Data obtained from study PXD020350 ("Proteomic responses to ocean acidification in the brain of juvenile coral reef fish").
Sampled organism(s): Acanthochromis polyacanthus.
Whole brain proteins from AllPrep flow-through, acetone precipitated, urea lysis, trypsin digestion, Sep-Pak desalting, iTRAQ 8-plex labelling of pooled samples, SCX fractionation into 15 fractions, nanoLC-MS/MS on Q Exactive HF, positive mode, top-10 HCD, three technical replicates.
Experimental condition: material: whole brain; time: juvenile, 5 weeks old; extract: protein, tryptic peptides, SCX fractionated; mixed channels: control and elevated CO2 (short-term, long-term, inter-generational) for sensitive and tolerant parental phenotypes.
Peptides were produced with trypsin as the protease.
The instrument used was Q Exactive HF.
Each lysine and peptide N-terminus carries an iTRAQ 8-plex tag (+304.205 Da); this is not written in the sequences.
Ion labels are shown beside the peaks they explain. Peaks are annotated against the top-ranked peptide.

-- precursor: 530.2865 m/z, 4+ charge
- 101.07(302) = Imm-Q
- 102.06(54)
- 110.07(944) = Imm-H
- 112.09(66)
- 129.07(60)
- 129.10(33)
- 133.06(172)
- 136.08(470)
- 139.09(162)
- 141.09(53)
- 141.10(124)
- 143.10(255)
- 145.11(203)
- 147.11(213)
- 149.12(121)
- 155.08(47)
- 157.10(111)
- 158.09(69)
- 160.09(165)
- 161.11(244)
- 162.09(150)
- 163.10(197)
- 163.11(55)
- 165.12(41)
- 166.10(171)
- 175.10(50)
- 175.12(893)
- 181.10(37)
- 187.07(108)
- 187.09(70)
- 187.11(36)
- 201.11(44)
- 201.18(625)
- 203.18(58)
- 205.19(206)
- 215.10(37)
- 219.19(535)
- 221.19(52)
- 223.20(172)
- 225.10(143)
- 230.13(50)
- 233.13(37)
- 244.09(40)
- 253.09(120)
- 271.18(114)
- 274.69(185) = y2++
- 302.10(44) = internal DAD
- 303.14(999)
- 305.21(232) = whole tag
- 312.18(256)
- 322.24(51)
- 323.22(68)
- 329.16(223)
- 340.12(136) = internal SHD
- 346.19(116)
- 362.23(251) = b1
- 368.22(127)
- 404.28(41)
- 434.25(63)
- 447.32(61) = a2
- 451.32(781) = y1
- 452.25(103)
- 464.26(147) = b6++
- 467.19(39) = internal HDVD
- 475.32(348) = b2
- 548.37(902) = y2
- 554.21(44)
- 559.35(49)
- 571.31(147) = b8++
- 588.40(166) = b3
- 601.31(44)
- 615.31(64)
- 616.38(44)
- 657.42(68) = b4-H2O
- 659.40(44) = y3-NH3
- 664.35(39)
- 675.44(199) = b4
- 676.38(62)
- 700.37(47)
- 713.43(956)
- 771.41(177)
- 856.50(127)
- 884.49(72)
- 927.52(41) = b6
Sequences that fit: {"GLLSHDVDADDQPK": 0.99}
Modified residues: only the fixed ones; Formula: C77[13C]14H148N24[15N]2O31; Intensity explained: 33%; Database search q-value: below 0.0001